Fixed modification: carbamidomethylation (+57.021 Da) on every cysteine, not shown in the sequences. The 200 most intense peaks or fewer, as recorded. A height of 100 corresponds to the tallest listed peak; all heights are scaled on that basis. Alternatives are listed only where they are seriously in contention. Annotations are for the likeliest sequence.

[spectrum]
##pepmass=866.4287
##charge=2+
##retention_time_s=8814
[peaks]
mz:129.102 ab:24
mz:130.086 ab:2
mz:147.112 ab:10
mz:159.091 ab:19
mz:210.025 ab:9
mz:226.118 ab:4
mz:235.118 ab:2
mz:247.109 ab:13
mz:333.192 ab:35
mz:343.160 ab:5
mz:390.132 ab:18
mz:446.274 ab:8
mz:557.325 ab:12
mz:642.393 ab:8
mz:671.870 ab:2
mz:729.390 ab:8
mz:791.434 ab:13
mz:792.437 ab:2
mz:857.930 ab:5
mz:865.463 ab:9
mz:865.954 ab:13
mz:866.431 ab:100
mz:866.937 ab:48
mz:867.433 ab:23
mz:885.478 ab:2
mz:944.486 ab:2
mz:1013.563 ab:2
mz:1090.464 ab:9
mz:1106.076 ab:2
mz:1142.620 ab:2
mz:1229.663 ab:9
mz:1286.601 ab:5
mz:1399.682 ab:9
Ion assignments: no assignments
Peptide call: no reliable match
Neutral mass: 1730.843 Da

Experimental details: The biological source of the sample is Pseudomonas putida KT2440. Peptides were generated by digestion with trypsin. Mass spectrometer: LTQ Orbitrap XL.